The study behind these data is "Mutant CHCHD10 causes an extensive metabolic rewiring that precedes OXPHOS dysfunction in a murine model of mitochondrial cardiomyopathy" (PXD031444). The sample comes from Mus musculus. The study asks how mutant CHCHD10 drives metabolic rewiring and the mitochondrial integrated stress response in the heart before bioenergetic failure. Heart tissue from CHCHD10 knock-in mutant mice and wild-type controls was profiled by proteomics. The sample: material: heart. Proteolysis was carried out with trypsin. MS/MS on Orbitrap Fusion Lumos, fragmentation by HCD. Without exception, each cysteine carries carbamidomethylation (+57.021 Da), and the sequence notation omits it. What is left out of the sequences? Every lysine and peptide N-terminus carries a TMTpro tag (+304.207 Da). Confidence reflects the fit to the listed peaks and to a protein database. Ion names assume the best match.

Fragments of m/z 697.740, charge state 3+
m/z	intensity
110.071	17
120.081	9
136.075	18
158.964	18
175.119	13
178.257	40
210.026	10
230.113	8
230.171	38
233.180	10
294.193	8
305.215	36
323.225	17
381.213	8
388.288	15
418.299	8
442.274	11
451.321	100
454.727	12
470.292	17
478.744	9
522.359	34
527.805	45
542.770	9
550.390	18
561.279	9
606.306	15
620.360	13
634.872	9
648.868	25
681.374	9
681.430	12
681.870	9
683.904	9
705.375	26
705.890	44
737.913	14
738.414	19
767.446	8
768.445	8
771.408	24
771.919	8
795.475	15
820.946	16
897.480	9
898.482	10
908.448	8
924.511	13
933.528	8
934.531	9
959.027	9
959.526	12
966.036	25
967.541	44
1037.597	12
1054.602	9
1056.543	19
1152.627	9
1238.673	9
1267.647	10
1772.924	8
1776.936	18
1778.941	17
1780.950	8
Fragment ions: y1 (451.321), y2 (550.390), y3 (681.430), y4 (795.475), y5 (924.511), y6 (1037.597), y7 (1152.627), y8 (1267.647), b3++ (470.292), b4 (1054.602), b4++ (527.805), b6++ (648.868), b7++ (705.890), b8++ (771.408), b9++ (820.946), intact tag (305.215)
Proposed peptide: SKDDIENMVK - 0.99
Modifications: only the fixed ones
Theoretical neutral mass: 2090.1863 Da
Intensity explained: 37%
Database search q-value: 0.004
Protein match: Stress-70 protein, mitochondrial (Hspa9, P38647)
Residues: 554-563
Organism: Mus musculus
Termini: one end was not made by the enzyme
Order not shown by the fragments: S1-K2